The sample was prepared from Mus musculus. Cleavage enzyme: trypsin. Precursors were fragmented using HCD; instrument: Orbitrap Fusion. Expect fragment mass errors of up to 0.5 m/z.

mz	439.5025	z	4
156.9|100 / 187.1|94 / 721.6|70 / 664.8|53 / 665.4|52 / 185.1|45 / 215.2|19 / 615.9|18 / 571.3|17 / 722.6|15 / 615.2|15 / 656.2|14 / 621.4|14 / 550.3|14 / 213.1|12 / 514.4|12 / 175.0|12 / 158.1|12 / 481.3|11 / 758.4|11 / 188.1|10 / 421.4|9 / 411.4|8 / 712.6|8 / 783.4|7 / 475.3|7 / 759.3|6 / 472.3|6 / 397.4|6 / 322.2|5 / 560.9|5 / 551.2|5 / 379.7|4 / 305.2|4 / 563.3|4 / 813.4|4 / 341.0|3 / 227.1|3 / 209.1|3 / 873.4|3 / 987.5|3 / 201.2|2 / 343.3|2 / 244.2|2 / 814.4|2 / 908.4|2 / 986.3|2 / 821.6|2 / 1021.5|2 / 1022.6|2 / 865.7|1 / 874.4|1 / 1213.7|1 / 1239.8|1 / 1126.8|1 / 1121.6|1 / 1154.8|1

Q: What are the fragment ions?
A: y(1) at 175.0, y(2) at 322.2, y(3) at 421.4, y(4) at 550.3, y(5) at 621.4, y(6) at 758.4, y(6)++ at 379.7, y(7) at 873.4, y(10)++ at 615.2, y(11)++ at 664.8, y(12)++ at 721.6, y(12)+++ at 481.3, y(13)+++ at 514.4, b(2) at 215.2, y(2)-NH3 at 305.2, y(12)-H2O++ at 712.6, a(2) at 187.1, y(11)-H2O++ or y(11)-NH3++ at 656.2, y(4) M+1 at 551.2, y(6) M+1 at 759.3, y(7) M+1 at 874.4

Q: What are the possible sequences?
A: TLVLVSRLDHAEVFR
Match confidence: high
Close rivals: none found

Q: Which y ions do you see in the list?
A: y1, y2, y3, y4, y5, y6, y7, y10, y11, y12 and y13.

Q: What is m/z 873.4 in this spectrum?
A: Ion y(7) is the peak at m/z 873.4: the last 7 residues (DHAEVFR), charge 1+.

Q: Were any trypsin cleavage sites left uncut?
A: Missed cleavage count: 1; located after R7.